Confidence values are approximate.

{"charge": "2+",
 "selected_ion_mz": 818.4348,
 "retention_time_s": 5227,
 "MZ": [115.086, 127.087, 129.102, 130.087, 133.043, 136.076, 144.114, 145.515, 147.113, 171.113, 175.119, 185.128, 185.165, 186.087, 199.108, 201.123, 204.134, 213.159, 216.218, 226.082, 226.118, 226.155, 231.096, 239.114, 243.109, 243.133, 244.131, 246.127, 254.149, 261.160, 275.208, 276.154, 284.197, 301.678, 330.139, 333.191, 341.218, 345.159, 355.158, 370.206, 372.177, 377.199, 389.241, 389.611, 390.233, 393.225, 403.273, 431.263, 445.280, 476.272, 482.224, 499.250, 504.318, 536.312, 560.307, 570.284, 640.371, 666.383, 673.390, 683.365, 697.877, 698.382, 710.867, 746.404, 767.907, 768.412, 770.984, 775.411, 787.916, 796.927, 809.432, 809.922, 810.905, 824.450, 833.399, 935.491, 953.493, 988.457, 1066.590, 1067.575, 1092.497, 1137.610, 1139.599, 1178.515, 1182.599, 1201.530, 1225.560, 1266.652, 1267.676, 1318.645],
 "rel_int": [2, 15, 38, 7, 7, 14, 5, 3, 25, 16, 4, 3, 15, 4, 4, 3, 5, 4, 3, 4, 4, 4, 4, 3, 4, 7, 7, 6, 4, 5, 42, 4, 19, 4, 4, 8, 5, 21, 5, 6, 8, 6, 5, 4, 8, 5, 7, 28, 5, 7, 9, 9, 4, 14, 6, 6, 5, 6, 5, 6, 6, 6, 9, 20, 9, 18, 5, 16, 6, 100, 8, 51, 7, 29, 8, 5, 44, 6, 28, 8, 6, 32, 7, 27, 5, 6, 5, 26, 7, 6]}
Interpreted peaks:
y1 147.11
y2 275.21
y3 390.23
y5 666.38
y7 824.45
y8 953.49
y9 1066.59
y10 1137.61
y11 1266.65
y12²⁺ 697.88
y13²⁺ 746.40
b3 370.21
b4 499.25
b5 570.28
b6 683.37
y1-H2O 129.10
y1-NH3 130.09
y8-H2O 935.49
y10-H2O²⁺ 560.31
b4-NH3 482.22
parent-H2O²⁺ 809.43
parent-NH3²⁺ 809.92
imm(Y) 136.08
y12²⁺+i 698.38
Possible sequences:
1. [Carbamyl]-TPKEAIEGTYIDKK [99%]
Mods: carbamylation on the N-terminus | Monoisotopic mass: 1634.8516 Da | Precursor mass error: +2.1 ppm | Share of listed intensity explained: 43% | Precursor neutral mass: 1634.855 Da | Order not fixed by the main ion series: G8-T9, Y10-I11

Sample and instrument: Sampled organism(s): Homo sapiens. The digesting enzyme was trypsin. Fragmentation: HCD.